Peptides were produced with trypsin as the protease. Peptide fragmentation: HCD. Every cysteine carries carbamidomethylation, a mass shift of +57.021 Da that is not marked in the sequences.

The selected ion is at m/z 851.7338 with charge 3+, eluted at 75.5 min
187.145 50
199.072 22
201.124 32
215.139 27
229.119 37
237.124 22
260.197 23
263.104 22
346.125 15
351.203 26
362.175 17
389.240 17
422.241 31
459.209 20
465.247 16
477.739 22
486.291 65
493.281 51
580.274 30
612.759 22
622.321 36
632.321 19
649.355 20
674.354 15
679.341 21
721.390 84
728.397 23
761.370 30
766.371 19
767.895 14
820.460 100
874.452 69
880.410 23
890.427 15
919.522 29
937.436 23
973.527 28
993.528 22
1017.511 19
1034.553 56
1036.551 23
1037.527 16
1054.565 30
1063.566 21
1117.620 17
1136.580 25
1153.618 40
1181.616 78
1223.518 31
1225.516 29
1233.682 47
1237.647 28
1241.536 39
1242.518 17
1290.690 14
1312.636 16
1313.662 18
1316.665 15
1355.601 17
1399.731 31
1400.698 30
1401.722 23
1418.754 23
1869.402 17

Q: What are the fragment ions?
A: 201.124 a2 | 229.119 b2 | 263.104 FD internal | 351.203 y3 | 362.175 FDV internal | 422.241 y4 | 465.247 b4 | 493.281 y5 | 580.274 b5 | 612.759 b12-NH3^2 | 622.321 y6 | 679.341 b6 | 721.390 y7 | 766.371 b7 | 820.460 y8 | 880.410 b8 | 919.522 y9 | 937.436 b9 | 1017.511 y10-NH3 | 1034.553 y10 | 1181.616 y11 | 1223.518 b12-H2O | 1241.536 b12

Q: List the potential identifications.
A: VEVHDVSNGCGSMFDVVVEAAGFK
Conf.: high, 99%
Further peaks fit a co-eluting peptide: DTELIRPQTVYTYVLENEELK (3+), giving 260.197 y2 | 346.125 b3 | 389.240 y3 | 459.209 b4 | 632.321 y5 | 728.397 b6 | 761.370 y6 | 874.452 y7 | 973.527 y8 | 1136.580 y9 | 1153.618 b10 | 1400.698 y11